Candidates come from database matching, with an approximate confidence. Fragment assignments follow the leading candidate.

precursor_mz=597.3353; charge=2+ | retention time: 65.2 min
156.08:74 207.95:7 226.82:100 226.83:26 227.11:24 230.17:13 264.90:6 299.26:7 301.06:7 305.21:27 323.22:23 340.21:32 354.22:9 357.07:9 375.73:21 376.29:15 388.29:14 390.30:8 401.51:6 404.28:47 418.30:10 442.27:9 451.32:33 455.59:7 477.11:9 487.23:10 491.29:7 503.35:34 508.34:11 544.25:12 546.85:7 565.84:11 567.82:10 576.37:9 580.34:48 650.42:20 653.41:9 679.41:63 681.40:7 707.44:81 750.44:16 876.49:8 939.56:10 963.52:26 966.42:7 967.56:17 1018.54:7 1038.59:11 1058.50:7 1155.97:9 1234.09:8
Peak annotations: y1+ 156.08, y2+ 227.11, y4+ 487.23, y5+ 544.25, b1+ 404.28, b2+ 503.35, b3+ 650.42, b4+ 707.44, b6+ 967.56, b7+ 1038.59, a1+ 376.29, a6+ 939.56, tag ion 305.21
Suggested sequence: [+304.2071]-VVFGPYAH
Confidence in the match: 0.99
Chemical formula: C52[13C]7H85N11[15N]2O13; Theoretical neutral mass: 1192.6565 Da; Precursor mass error: -0.4 ppm; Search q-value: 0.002; Peptide ends: one end was not made by the enzyme; Order not shown by the fragments: P5-Y6

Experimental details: Digestion of the proteins employed trypsin. The mass spectrometer was Orbitrap Fusion Lumos.